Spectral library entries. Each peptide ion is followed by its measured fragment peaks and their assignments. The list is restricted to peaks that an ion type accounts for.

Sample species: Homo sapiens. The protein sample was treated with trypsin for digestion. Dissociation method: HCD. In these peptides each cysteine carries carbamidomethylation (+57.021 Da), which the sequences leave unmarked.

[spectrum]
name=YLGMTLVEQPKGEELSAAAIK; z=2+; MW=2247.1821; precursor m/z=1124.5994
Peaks
129.102   0.10 <y(1)-H2O>
136.076   0.24 <immonium Y>
147.113   0.20 <y(1)>
201.124   0.11 <int LS>
229.119   0.16 <int VE>
249.160   0.11 <a(2)>
260.197   0.23 <y(2)>
277.155   0.13 <b(2)>
331.234   0.21 <y(3)>
334.177   0.28 <b(3)>
402.271   0.13 <y(4)>
403.202   0.10 <int LGMT>
548.255   0.14 <b(5)-H2O>
560.341   0.10 <y(6)>
566.266   0.12 <b(5)>
651.354   0.09 <a(6)>
661.340   0.12 <b(6)-H2O>
679.353   0.18 <b(6)>
778.420   0.15 <b(7)>
785.430   0.09 <y(15)(2+)>
841.971   0.11 <y(16)(2+)>
892.497   0.11 <y(17)(2+)>
907.466   0.13 <b(8)>
959.485   0.11 <b(18)(2+)>
986.521   0.26 <y(19)(2+)>
988.536   0.16 <y(10)>
1035.516   0.19 <b(9)>
1115.597   0.11 <p-H2O(2+)>
1116.093   0.20 <p-NH3(2+)>
1213.681   1.00 <y(12)>
1324.723   0.21 <y(13)-NH3>
1341.749   0.12 <y(13)>
1470.789   0.41 <y(14)>
1569.854   0.23 <y(15)>
1682.949   0.11 <y(16)>
Certainty: confident, 99%